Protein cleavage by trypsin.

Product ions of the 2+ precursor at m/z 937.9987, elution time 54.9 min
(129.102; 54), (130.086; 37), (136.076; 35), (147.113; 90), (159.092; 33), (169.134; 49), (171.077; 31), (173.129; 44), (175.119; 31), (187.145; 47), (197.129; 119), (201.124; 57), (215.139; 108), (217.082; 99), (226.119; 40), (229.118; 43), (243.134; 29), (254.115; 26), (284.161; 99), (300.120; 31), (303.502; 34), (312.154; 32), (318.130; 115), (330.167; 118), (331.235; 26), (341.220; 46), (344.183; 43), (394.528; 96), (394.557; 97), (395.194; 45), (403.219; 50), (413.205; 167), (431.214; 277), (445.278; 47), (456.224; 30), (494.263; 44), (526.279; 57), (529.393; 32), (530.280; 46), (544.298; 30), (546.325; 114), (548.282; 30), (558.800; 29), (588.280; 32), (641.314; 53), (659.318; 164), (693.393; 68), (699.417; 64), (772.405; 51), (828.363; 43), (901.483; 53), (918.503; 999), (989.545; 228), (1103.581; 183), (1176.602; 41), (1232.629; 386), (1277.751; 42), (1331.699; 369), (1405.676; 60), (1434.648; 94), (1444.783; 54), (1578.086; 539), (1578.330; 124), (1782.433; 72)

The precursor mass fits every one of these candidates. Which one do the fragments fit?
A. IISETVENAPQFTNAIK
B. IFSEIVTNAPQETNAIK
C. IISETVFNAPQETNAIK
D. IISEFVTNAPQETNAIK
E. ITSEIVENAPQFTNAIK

Option E. Series b and y, matched ions: 12 for A, 4 for B, 7 for C, 4 for D and 15 for E.

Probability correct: 99%
Peak assignments: 147.113 [y1+], 331.235 [y3+], 445.278 [y4+], 546.325 [y5+], 693.393 [y6+], 918.503 [y8+], 989.545 [y9+], 1103.581 [y10+], 1232.629 [y11+], 1331.699 [y12+], 1444.783 [y13+], 215.139 [b2+], 431.214 [b4+], 544.298 [b5+], 772.405 [b7+], 129.102 [y1-H2O+], 130.086 [y1-NH3+], 901.483 [y8-NH3+], 197.129 [b2-H2O+], 284.161 [b3-H2O+], 413.205 [b4-H2O+], 187.145 [a2+], 403.219 [a4+], 201.124 [int(VE-CO)], 217.082 [int(SE)], 226.119 [int(PQ)], 229.118 [int(VE)], 243.134 [int(EI)], 300.120 [int(TSE-H2O)], 312.154 [int(SEI-H2O)], 318.130 [int(TSE)], 330.167 [int(SEI)], 588.280 [int(PQFTN)], 659.318 [int(PQFTNA)]